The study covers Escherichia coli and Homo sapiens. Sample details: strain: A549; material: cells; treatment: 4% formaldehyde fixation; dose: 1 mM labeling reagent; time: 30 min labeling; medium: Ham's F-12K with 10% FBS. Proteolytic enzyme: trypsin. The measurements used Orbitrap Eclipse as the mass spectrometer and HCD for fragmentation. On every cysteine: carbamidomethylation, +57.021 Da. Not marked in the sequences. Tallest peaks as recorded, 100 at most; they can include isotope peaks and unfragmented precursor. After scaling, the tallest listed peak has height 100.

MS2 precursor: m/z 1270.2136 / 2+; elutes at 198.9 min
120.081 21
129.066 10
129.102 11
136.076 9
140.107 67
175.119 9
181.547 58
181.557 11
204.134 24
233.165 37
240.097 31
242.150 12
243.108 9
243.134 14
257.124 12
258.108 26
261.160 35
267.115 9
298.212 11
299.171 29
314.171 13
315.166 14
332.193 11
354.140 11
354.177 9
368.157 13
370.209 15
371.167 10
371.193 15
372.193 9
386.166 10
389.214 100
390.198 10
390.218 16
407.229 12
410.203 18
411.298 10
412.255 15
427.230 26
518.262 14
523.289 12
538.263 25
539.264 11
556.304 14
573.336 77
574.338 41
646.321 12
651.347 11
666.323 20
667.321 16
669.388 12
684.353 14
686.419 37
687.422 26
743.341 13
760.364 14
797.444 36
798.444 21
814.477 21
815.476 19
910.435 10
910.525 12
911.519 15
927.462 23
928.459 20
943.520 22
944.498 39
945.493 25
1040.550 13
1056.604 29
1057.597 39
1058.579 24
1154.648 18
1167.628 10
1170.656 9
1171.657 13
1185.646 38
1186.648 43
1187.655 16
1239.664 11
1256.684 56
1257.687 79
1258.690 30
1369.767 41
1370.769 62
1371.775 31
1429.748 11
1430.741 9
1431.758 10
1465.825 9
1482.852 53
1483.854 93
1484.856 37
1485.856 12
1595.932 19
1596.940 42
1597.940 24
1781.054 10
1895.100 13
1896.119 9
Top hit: FLEQQNK[Propionyl]ILLAELEQLK[Propionyl]GQGK
Confidence: 0.90
Calculated monoisotopic mass: 2538.4057 Da; Share of listed intensity explained: 72%; Bond coverage: 18 of 20; Source protein: Vimentin (VIM, P08670); Residues: 123-143; Precursor neutral mass: 2538.413 Da; Residues the ladder does not order: F1-L2, G20-K21
Fragment annotation: 120.081 (F immonium), 129.102 (y1-H2O), 204.134 (y2), 233.165 (a2), 240.097 (internal-EQ-H2O), 242.150 (internal-QL), 243.108 (internal-QN), 243.134 (internal-LE), 257.124 (internal-QQ), 258.108 (internal-EQ), 261.160 (b2), 298.212 (internal-K[Propionyl]I), 299.171 (internal-NK[Propionyl]), 314.171 (internal-LAE), 315.166 (y3-NH3), 332.193 (y3), 368.157 (internal-EQQ-H2O), 370.209 (internal-K[Propionyl]GQ), 371.167 (internal-QQN), 371.193 (internal-LEQ), 386.166 (internal-EQQ), 389.214 (y4), 390.198 (b3), 390.218 (y4 isotope), 411.298 (internal-K[Propionyl]IL), 412.255 (internal-NK[Propionyl]I), 427.230 (internal-QNK[Propionyl]), 518.262 (b4), 556.304 (y5-NH3), 573.336 (y5), 574.338 (y5 isotope), 646.321 (b5), 669.388 (y6-NH3), 686.419 (y6), 687.422 (y6 isotope), 743.341 (b6-NH3), 760.364 (b6), 797.444 (y7-NH3), 798.444 (y7-NH3 isotope), 814.477 (y7), 815.476 (y7 isotope), 927.462 (b7-NH3), 928.459 (b7-NH3 isotope), 943.520 (y8), 1040.550 (b8-NH3), 1056.604 (y9), 1167.628 (y10-H2O), 1170.656 (b9), 1171.657 (b9 isotope), 1185.646 (y10), 1186.648 (y10 isotope), 1187.655 (y10 2nd isotope), 1239.664 (y11-NH3), 1256.684 (y11), 1257.687 (y11 isotope), 1258.690 (y11 2nd isotope), 1369.767 (y12), 1370.769 (y12 isotope), 1371.775 (y12 2nd isotope), 1482.852 (y13), 1483.854 (y13 isotope), 1484.856 (y13 2nd isotope), 1485.856 (y13 3rd isotope), 1595.932 (y14)